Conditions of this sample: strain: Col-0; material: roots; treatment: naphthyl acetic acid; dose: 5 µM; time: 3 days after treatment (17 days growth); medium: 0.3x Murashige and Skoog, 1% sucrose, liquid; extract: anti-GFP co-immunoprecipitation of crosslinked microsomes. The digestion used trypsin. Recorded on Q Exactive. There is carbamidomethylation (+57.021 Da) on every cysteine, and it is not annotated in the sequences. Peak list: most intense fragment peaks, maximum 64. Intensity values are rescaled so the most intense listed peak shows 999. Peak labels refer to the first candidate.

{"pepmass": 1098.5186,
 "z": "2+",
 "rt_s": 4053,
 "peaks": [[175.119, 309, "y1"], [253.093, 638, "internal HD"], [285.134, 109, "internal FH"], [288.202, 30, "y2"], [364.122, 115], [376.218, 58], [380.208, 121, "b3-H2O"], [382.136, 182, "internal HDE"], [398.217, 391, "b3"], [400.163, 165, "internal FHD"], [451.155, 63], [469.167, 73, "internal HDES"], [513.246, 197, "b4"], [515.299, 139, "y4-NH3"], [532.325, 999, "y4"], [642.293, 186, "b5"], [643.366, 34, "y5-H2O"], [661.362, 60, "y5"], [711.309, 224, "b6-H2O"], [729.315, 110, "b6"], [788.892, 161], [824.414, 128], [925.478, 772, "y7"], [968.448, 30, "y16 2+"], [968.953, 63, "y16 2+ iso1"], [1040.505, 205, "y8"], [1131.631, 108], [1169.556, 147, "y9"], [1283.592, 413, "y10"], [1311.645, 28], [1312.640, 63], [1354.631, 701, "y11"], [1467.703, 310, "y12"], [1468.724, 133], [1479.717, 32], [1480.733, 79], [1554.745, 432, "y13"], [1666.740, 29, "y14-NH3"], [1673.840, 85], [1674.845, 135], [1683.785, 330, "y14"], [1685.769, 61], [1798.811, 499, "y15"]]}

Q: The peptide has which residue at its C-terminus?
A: Arginine [R].

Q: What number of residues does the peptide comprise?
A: Residues: 18.

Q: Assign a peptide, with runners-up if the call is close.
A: LFHDESLANEDTYEPFLR
Est. probability: 0.99

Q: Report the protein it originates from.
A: V-type proton ATPase subunit H (VHA-H, Q9LX65), residues 94 to 111 (not unique: other genes encoding it, 6).

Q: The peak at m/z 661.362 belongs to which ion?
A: The peak at m/z 661.362 belongs to y5, i.e. the last 5 residues (EPFLR), charge 1+.

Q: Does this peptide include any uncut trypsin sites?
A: Missed sites: 0.